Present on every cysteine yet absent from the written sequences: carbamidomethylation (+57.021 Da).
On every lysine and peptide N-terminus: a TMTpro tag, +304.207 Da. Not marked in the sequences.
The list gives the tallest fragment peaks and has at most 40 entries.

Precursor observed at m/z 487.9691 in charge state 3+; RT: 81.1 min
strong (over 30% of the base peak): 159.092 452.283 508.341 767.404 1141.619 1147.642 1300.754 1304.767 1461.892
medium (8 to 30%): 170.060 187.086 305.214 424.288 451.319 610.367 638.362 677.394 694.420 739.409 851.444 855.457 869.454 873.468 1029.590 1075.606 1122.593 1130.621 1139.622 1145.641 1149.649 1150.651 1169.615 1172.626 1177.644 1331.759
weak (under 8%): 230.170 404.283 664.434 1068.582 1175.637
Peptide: no confident match

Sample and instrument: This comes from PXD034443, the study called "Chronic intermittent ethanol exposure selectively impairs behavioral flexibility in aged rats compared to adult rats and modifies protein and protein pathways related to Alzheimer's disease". Sample origin: Rattus norvegicus. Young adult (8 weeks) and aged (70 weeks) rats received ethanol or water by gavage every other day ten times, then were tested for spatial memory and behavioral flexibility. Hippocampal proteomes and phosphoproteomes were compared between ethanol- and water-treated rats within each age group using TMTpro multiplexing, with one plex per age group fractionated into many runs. Sample conditions: material: hippocampus; time: aged (70 weeks old at start); tmt mix: ethanol gavage and water gavage rats; fraction: 19. Protease: trypsin. MS used: Q Exactive HF.